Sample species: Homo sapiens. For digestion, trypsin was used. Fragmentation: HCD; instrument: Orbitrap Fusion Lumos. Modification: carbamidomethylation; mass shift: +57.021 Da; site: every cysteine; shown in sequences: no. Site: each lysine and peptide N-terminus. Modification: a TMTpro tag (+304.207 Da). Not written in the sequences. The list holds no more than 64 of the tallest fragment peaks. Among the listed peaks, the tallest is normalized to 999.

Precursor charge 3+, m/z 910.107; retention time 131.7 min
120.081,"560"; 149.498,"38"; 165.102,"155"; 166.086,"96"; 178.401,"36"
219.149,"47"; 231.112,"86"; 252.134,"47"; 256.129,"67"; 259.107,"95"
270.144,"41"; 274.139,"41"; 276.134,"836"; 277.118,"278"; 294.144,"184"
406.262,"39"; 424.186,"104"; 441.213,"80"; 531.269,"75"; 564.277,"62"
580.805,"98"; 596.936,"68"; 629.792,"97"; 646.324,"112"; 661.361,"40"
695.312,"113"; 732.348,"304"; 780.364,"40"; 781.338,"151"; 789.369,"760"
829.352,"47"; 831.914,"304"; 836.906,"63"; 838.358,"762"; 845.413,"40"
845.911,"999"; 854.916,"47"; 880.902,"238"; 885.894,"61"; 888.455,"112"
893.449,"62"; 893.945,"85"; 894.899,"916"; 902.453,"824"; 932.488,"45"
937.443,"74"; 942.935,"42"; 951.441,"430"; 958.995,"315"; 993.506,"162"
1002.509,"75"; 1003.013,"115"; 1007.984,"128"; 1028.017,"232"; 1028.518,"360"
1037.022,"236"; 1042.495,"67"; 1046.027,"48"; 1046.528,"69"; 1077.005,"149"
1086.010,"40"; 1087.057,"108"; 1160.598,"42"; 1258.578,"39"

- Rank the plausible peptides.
  TWS(+79.97)RDEVMGDNLLLSSVFQF
Confidence: probable, 95%

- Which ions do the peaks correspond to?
  - 120.08: F immonium
- 166.09: y1
- 256.13: int SSV-H2O
- 274.14: int SSV
- 276.13: y2-H2O
- 277.12: y2-NH3
- 294.14: y2
- 406.26: b1
- 424.19: y3-NH3
- 441.21: y3
- 531.27: b6-H3PO4²⁺
- 580.81: b7-H3PO4²⁺
- 629.79: b7²⁺
- 646.32: b8-H3PO4²⁺
- 661.36: b3-H3PO4
- 695.31: b8²⁺
- 732.35: b10-H3PO4²⁺
- 781.34: b10²⁺
- 789.37: b11-H3PO4²⁺
- 829.35: b11-H2O²⁺
- 838.36: b11²⁺
- 845.91: b12-H3PO4²⁺
- 885.89: b12-H2O²⁺
- 894.90: b12²⁺
- 902.45: b13-H3PO4²⁺
- 932.49: b5-H3PO4
- 942.94: b13-NH3²⁺
- 951.44: b13²⁺
- 959.00: b14-H3PO4²⁺
- 1002.51: b15-H3PO4²⁺
- 1003.01: b15-H3PO4²⁺+i
- 1007.98: b14²⁺
- 1042.50: b15-H2O²⁺
- 1046.03: b16-H3PO4²⁺
- 1046.53: b16-H3PO4²⁺+i
- 1086.01: b16-H2O²⁺
- 1160.60: b7-H3PO4
- 1258.58: b7